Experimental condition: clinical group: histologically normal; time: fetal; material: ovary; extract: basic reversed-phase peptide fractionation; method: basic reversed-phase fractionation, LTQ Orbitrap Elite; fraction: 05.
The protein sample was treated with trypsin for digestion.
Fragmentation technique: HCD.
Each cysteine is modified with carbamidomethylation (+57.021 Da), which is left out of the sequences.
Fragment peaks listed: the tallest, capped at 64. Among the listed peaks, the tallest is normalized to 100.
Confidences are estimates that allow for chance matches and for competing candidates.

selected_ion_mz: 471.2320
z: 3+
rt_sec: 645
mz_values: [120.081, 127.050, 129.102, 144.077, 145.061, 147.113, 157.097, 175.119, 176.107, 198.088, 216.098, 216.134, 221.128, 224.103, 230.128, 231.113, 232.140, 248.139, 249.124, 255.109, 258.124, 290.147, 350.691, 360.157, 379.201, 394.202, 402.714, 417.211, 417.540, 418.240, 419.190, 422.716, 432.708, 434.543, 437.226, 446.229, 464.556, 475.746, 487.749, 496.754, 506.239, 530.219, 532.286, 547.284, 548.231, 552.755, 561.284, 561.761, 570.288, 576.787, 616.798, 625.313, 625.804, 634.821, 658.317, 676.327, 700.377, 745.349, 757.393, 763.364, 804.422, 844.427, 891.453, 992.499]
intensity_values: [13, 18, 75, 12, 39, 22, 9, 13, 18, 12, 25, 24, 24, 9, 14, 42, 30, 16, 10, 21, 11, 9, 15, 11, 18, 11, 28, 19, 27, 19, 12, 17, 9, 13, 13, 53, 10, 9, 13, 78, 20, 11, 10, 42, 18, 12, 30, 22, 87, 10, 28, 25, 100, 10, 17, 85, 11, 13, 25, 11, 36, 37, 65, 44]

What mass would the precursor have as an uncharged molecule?
Multiplying (m/z − 1.00728) by 3 gives a neutral mass of 1410.674 Da.

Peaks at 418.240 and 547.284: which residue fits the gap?
For a gap of 129.044, the match is glutamate (E), with residue mass 129.043.

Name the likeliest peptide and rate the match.
GSQFTSKEERDK
Confidence: high

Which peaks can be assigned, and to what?
ion	m/z
y1	147.113
y3	418.240
y4	547.284
y5	676.327
y6	804.422
y6++	402.714
y7	891.453
y7++	446.229
y8	992.499
y8++	496.754
y9++	570.288
b2	145.061
y1-H2O	129.102
y5-H2O	658.317
y6-NH3++	394.202
y7-H2O++	437.226
y8-H2O++	487.749
y9-H2O++	561.284
y10-H2O++	625.313
y10-NH3++	625.804
b2-H2O	127.050
b3-H2O	255.109
internal SQ-H2O	198.088
internal SQ	216.098
internal SK	216.134
internal FT-CO	221.128
internal FT-H2O	231.113
internal FT	249.124
internal EERD	530.219
imm. F	120.081

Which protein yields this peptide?
Structural maintenance of chromosomes protein 3 (SMC3, Q9UQE7), residues 382 to 393.

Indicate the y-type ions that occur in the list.
y1, y3, y4, y5, y6, y7, y8 and y9.

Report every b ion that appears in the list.
b2.

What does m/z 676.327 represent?
The ion y5 accounts for m/z 676.327: the last 5 residues (EERDK), charge 1+.